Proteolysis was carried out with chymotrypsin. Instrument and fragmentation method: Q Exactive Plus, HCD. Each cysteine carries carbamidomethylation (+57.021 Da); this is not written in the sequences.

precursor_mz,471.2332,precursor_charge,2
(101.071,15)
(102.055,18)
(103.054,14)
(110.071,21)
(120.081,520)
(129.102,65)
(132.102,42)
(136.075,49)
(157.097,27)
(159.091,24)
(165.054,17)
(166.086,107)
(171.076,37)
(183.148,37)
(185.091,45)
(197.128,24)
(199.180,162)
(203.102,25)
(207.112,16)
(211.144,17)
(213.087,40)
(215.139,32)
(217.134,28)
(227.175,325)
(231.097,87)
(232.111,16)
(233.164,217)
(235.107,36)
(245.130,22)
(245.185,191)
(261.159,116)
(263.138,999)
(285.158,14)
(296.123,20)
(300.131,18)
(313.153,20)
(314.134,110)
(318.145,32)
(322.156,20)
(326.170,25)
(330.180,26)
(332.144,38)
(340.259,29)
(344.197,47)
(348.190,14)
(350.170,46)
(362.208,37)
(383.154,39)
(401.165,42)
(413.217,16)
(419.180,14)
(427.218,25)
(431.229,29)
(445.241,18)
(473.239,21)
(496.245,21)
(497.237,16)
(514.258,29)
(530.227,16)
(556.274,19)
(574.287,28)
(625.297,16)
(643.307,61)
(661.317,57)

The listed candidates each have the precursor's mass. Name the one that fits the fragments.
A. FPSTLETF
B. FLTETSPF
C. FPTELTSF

Option B.

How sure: very strong, 99%
Fragment matches: y1 at 166.09; y2 at 263.14; y3 at 350.17; b2 at 261.16; b3 at 362.21; b3-H2O at 344.20; b4-H2O at 473.24; b5-H2O at 574.29; b6-H2O at 661.32; a2 at 233.16; int SP-CO at 157.10; int SP at 185.09; int LT-H2O at 197.13; int TE-CO at 203.10; int TE-H2O at 213.09; int LT at 215.14; int TE at 231.10; int TET-H2O at 314.13; int TET at 332.14; E immonium at 102.06; F immonium at 120.08